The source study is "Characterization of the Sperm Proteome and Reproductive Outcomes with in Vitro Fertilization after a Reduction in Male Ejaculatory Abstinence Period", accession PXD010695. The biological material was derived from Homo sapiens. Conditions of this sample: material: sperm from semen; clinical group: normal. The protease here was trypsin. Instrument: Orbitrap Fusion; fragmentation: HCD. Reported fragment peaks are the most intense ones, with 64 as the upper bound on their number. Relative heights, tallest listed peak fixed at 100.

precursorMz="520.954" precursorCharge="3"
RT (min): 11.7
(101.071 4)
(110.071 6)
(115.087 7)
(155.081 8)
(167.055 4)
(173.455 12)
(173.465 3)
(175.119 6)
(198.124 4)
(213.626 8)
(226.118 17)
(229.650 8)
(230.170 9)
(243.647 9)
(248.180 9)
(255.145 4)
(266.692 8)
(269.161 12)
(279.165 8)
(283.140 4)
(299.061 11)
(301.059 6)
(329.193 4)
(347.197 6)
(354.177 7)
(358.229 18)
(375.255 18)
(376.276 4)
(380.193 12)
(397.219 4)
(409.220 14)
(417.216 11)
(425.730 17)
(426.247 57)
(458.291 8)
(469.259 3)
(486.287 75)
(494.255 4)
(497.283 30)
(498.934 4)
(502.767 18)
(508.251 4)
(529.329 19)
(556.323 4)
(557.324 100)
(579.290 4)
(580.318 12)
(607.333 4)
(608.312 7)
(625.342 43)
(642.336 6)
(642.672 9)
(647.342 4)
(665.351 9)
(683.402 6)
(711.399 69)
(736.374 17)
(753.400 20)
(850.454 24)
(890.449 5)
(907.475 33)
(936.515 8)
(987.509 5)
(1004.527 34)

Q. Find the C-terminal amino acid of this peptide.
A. Arginine, written R.

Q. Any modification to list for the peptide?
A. Yes. To be listed: a TMT 6/10/11-plex tag on the N-terminus.

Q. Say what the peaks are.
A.
* 175.12 = y1+
* 329.19 = y3+
* 426.25 = y4+
* 213.63 = y4++
* 497.28 = y5+
* 625.34 = y6+
* 753.40 = y7+
* 850.45 = y8+
* 425.73 = y8++
* 907.48 = y9+
* 1004.53 = y10+
* 502.77 = y10++
* 358.23 = b1+
* 486.29 = b2+
* 557.32 = b3+
* 711.40 = b5+
* 936.52 = b7+
* 255.15 = y2-NH3+
* 409.22 = y4-NH3+
* 608.31 = y6-NH3+
* 736.37 = y7-NH3+
* 417.22 = y8-NH3++
* 890.45 = y9-NH3+
* 987.51 = y10-NH3+
* 494.26 = y10-NH3++
* 469.26 = b2-NH3+
* 458.29 = a2+
* 529.33 = a3+
* 683.40 = a5+
* 155.08 = int. PG
* 198.12 = int. PQ-CO
* 226.12 = int. PQ
* 283.14 = int. GPQ
* 354.18 = int. PQQ
* 380.19 = int. PGPQ
* 508.25 = int. PGPQQ
* 579.29 = int. PGPQQA
* 101.07 = imm. Q
* 230.17 = tag ion

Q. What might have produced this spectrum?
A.
1. [+229.1629]-QQAPGPQQAPGPR (prob. 0.99)

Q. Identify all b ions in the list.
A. b1, b2, b3, b5 and b7.

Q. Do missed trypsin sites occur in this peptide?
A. None were missed.

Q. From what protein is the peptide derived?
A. Y-box-binding protein 2 (YBX2, Q9Y2T7), residues 330 to 342.

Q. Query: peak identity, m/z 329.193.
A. m/z 329.193 corresponds to y3+, i.e. the last 3 residues (GPR), charge 1+.